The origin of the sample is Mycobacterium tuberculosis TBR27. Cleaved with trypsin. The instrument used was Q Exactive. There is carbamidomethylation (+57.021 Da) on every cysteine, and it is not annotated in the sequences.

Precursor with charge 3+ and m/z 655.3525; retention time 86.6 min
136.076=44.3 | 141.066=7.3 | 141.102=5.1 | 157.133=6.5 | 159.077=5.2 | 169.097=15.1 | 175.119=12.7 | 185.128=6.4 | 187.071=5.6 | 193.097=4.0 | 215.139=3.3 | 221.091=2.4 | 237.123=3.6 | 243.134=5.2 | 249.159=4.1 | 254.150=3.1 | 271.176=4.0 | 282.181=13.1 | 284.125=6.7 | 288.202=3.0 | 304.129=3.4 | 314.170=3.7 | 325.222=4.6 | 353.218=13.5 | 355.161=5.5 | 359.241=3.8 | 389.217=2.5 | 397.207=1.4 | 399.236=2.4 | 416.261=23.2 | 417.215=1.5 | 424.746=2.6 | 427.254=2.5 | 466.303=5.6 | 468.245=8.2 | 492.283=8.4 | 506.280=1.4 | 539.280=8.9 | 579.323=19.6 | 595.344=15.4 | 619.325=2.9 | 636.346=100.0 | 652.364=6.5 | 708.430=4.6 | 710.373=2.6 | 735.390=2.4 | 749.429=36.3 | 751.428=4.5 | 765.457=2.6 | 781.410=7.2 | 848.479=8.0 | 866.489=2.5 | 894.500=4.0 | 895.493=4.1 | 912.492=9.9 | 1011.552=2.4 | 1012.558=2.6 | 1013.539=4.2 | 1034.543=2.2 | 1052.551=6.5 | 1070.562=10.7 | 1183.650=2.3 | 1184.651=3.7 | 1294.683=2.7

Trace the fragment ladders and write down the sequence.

The precursor ion (m/z 655.3525, charge 3+) has a neutral mass of 1963.036 Da.

Reading from the C-terminal end, the y series starts at water plus a proton (19.018):
y1 175.119: +156.101 = R
y2 288.202: +113.083 = L/I
y3 359.241: +71.039 = A
y4 416.261: +57.020 = G
y5 579.323: +163.062 = Y
y6 636.346: +57.023 = G
y7 749.429: +113.083 = L/I
y8 912.492: +163.063 = Y
y9 1013.539: +101.047 = T
y10 1070.562: +57.023 = G
y11 1183.650: +113.088 = L/I
Last y ion to whole peptide (MH+): 780.39 = a gap (residues unknown)

From a start of one proton (1.007), the b ions read from the N-terminal end:
b? 187.071: +186.064 = a gap, perhaps W, or A + D, or E + G
b? 284.125: +97.054 = P
b? 355.161: +71.036 = A
b? 468.245: +113.084 = L/I
b? 539.280: +71.035 = A
b? 652.364: +113.084 = L/I
b? 781.410: +129.046 = E
b? 894.500: +113.090 = L/I
b? 1052.551: +158.051 = a gap, perhaps A + S, or G + T

So far the sequence reads [gap 186.064]PALALELGTYLGYGALR, with masses in place of the unread parts. L is written for L/I.

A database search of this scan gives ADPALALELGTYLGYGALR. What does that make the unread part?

The gap of 186.064 is AD, calculated 186.064.
Peptide mass: 1963.041 Da (calculated).

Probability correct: 99%
Assigned peaks: 136.076 (Y immonium), 141.102 (int. PA-CO), 157.133 (int. AL-CO), 159.077 (a2), 169.097 (int. PA), 175.119 (y1), 185.128 (int. AL), 187.071 (b2), 193.097 (int. GY-CO), 215.139 (int. LE-CO), 221.091 (int. GY), 243.134 (int. LE), 271.176 (y2-NH3), 282.181 (int. PAL), 284.125 (b3), 288.202 (y2), 314.170 (int. ALE), 353.218 (int. PALA), 355.161 (b4), 359.241 (y3), 397.207 (int. DPAL), 399.236 (y4-NH3), 416.261 (y4), 427.254 (int. LALE), 466.303 (int. PALAL), 468.245 (b5), 539.280 (b6), 579.323 (y5), 595.344 (int. PALALE), 619.325 (y6-NH3), 636.346 (y6), 652.364 (b7), 749.429 (y7), 781.410 (b8), 866.489 (a9), 894.500 (b9), 895.493 (b9 M+1), 912.492 (y8), 1013.539 (y9), 1034.543 (b11-H2O), 1052.551 (b11), 1070.562 (y10), 1183.650 (y11), 1294.683 (y12-H2O)